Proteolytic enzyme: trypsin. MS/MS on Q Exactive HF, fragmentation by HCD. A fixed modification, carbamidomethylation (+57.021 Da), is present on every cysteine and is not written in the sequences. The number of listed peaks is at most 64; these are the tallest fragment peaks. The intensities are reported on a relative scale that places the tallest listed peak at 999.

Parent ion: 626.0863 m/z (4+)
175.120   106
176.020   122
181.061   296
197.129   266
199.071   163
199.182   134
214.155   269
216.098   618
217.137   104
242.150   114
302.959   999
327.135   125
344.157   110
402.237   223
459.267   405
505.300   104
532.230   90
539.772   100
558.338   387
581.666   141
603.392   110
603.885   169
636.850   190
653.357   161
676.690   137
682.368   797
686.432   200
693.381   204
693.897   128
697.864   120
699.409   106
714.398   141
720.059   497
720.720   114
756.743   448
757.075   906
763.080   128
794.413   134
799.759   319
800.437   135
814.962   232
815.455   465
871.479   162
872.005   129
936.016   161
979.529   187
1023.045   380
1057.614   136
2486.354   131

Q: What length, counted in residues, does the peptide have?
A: 22 residues.

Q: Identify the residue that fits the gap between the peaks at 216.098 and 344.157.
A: The gap is 128.059, which matches glutamine (Q), residue mass 128.059.

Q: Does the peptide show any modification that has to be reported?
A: Negative.

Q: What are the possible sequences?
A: SQQLSSELDKLSQELEKVGLNR (99%)

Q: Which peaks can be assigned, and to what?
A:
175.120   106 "y1"
176.020   122 "unknown"
181.061   296 "unknown"
197.129   266 "unknown"
199.071   163 "b2-NH3"
199.182   134 "unknown"
214.155   269 "QL-CO internal"
216.098   618 "b2"
217.137   104 "unknown"
242.150   114 "QL internal"
302.959   999 "unknown"
327.135   125 "b3-NH3"
344.157   110 "b3"
402.237   223 "unknown"
459.267   405 "y4"
505.300   104 "y13^3+"
532.230   90 "unknown"
539.772   100 "unknown"
558.338   387 "y5"
581.666   141 "unknown"
603.392   110 "unknown"
603.885   169 "unknown"
636.850   190 "y11^2+"
653.357   161 "y17^3+"
676.690   137 "unknown"
682.368   797 "y18^3+"
686.432   200 "y6"
693.381   204 "y12^2+"
693.897   128 "unknown"
697.864   120 "unknown"
699.409   106 "unknown"
714.398   141 "unknown"
720.059   497 "y19^3+"
720.720   114 "unknown"
756.743   448 "unknown"
757.075   906 "unknown"
763.080   128 "unknown"
794.413   134 "unknown"
799.759   319 "unknown"
800.437   135 "unknown"
814.962   232 "y14^2+"
815.455   465 "unknown"
871.479   162 "y15^2+"
872.005   129 "unknown"
936.016   161 "y16^2+"
979.529   187 "y17^2+"
1023.045   380 "y18^2+"
1057.614   136 "y9"
2486.354   131 "unknown"

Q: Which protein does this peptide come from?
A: Protein Daple (CCDC88C, Q9P219), residues 921 to 942.

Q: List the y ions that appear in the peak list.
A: y1, y4, y5, y6, y9, y11, y12, y13, y14, y15, y16, y17, y18 and y19.

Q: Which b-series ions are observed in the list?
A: b2 and b3.